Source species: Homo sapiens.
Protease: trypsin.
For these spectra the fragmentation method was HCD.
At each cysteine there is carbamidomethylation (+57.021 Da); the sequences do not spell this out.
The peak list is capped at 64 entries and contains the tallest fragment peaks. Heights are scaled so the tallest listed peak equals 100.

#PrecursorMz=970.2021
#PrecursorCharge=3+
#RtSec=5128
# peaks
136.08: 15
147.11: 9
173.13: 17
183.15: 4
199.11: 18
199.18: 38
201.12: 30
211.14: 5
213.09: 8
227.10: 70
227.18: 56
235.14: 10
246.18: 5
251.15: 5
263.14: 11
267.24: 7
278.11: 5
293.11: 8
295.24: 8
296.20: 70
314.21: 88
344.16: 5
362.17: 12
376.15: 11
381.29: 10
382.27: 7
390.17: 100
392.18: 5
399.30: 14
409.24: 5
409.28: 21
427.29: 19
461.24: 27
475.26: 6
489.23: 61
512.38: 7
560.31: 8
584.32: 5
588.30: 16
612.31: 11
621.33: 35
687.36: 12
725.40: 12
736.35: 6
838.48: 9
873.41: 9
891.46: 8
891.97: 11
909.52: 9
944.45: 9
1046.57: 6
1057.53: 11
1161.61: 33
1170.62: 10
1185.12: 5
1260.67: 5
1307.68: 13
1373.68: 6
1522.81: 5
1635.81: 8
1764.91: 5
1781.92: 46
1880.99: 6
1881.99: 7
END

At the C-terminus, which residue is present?
That is lysine (K).

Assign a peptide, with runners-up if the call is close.
1) LLSLLPEYVVPYTIHLLAHDPDYVK - almost certain, 99%

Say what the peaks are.
imm Y at 136.08, y1 at 147.11, int. LS-28 at 173.13, int. LP-28 at 183.15, int. PE-28 at 199.11, a2 at 199.18, int. LS at 201.12, int. LP at 211.14, int. DP at 213.09, int. PE at 227.10, b2 at 227.18, int. YV-28 at 235.14, y2 at 246.18, int. IH at 251.15, int. YV at 263.14, int. EY at 293.11, b3-18 at 296.20, b3 at 314.21, int. PYT-18 at 344.16, int. PYT at 362.17, int. PDY at 376.15, int. PEY at 390.17, int. EYV at 392.18, a4 at 399.30, y3 at 409.24, b4-18 at 409.28, b4 at 427.29, int. VPYT at 461.24, int. PYTI at 475.26, int. PEYV at 489.23, int. PEYVV at 588.30, int. PYTIH at 612.31, y5 at 621.33, int. PYTIHL at 725.40, y6 at 736.35, y7 at 873.41, y15^2 at 891.46, y15^2 13C at 891.97, y8 at 944.45, y9 at 1057.53, y10 at 1170.62, y20^2 at 1185.12, y11 at 1307.68, y15 at 1781.92, y16 at 1880.99, y16 13C at 1881.99

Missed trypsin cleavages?
Missed sites: 0.

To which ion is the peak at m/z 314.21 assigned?
For m/z 314.21, the assignment is b3: the first 3 residues (LLS), charge 1+.

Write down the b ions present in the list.
b2, b3 and b4.

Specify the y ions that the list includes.
y1, y2, y3, y5, y6, y7, y8, y9, y10, y11, y15, y16 and y20.